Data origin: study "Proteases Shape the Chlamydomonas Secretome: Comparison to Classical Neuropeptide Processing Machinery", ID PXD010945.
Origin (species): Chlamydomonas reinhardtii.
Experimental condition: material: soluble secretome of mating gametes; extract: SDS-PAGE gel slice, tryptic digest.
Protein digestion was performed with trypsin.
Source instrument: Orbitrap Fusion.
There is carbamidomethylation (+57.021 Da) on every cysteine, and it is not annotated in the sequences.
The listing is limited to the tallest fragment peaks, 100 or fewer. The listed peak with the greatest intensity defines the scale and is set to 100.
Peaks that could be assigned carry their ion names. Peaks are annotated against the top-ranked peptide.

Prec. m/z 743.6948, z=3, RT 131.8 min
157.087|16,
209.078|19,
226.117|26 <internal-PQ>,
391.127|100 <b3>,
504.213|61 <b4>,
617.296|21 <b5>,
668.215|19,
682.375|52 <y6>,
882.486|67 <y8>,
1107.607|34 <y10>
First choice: M(ox)DQLLQDFDPQTVSIFSTK (prob. 90%)
PTMs: oxidation on M1
Formula: C98H153N23O34S
Calculated monoisotopic mass: 2228.0671 Da
Bonds covered: 6 of 18
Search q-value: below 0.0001
Precursor neutral mass: 2228.063 Da
Order not fixed by the main ion series: M1-Q3, Q6-D9, P10-Q11, T12-V13, S14-K19